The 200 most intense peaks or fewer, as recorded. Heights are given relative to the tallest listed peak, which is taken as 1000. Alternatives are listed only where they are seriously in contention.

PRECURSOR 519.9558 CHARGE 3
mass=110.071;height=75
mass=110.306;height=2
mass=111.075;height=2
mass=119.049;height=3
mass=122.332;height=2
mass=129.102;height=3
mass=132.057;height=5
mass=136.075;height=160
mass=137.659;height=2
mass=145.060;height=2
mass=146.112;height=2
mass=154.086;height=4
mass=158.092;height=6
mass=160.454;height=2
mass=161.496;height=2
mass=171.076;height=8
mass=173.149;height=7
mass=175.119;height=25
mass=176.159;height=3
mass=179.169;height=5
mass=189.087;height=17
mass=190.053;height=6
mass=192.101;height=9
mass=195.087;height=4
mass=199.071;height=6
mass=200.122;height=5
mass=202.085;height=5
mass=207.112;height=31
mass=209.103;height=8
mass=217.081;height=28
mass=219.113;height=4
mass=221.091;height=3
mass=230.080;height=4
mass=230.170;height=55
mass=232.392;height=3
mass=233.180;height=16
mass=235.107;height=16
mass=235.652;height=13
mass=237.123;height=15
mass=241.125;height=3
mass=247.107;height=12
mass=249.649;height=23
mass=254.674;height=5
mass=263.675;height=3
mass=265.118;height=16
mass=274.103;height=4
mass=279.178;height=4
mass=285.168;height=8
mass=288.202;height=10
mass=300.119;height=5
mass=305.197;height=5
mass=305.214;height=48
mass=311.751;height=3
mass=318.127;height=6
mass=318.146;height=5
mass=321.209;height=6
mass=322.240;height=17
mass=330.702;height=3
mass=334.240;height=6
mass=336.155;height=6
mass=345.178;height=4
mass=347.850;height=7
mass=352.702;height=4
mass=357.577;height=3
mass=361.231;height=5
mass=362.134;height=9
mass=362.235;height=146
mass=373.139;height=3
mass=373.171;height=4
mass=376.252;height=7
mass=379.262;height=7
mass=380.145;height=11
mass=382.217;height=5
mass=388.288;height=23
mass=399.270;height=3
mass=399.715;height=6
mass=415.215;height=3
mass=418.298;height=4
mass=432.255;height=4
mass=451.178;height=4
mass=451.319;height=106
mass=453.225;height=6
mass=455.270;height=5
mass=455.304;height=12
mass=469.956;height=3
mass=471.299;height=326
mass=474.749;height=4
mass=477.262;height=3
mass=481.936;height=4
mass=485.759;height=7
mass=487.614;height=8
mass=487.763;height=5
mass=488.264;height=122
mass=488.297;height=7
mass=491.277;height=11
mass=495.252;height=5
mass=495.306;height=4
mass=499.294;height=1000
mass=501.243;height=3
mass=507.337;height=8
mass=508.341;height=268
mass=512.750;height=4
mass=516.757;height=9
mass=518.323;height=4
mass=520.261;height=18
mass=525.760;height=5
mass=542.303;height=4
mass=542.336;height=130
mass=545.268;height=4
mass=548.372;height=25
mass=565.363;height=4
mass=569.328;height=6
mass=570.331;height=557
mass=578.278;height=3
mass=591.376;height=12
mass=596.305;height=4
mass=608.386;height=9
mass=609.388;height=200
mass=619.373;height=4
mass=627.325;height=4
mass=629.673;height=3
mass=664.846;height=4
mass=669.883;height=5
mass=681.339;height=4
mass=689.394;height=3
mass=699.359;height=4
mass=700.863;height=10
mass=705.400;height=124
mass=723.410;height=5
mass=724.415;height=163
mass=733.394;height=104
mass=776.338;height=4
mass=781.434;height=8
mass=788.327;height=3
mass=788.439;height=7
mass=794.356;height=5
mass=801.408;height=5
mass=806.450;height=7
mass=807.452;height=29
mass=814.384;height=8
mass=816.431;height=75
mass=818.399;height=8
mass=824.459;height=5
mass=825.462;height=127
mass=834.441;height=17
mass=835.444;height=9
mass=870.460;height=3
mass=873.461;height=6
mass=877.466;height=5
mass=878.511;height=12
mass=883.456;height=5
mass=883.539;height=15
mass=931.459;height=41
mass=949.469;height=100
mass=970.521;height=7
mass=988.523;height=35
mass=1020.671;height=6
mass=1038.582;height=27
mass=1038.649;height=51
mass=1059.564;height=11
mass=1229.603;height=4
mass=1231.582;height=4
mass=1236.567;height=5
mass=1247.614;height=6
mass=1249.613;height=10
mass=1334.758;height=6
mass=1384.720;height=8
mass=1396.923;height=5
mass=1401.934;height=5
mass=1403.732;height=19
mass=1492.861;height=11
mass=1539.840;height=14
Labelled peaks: b2 (499.294), b3 (570.331), a2 (471.299), y2 (508.341), y3 (609.388), y4 (724.415), Y immonium (136.075), b1 (362.235), a3 (542.336), y5 (825.462), a4 (705.400), y1 (451.319), b4 (733.394), b6 (949.469), H immonium (110.071), b5-H2O (816.431), whole tag (305.214), b6-H2O (931.459), y6 (988.523), internal AY-CO (207.112), y5-H2O (807.452), internal TD (217.081), internal TD-CO (189.087), b5 (834.441), internal YT (265.118), internal AY (235.107), internal YT-CO (237.123), internal YT-H2O (247.107), y3-H2O (591.376), y7 (1059.564), internal YTD (380.145), b5 13C (835.444), b7-H2O^2 (516.757), internal YTD-H2O (362.134), internal HA (209.103), a5 (806.450), y6-H2O^2 (485.759), y6-H2O (970.521), internal TD-H2O (199.071), internal AYT (336.155), internal TDT (318.127), a1 (334.240), y2^2 (254.674), y3^2 (305.197), b7^2 (525.760), internal AYT-H2O (318.146), internal TDT-H2O (300.119), b8-H2O^2 (545.268), internal AYTD (451.178), internal DTG (274.103), H immonium 13C (111.075)
Assignment: [+304.2071]-GHAYTDTGK[+304.2071] (confidence 0.99)
PTMs: a TMTpro tag on the N-terminus and a TMTpro tag on K9 | Elemental formula: C56[13C]14H110N14[15N]4O21 | Monoisotopic mass: 1556.8444 Da | Intensity explained: 80% | Protein match: Non-selective voltage-gated ion channel VDAC3 (Vdac3, Q60931) | Protein's organism: Mus musculus | Measured neutral mass: 1556.846 Da | Residues whose order the peaks leave open: none

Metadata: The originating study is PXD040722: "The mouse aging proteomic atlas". Organism: Mus musculus. Experimental condition: strain: C57BL/6J; genotype: wild type; mixed in run: ages 6, 15, 24 and 30 months. Protein cleavage by trypsin. Data were collected on Orbitrap Fusion Lumos.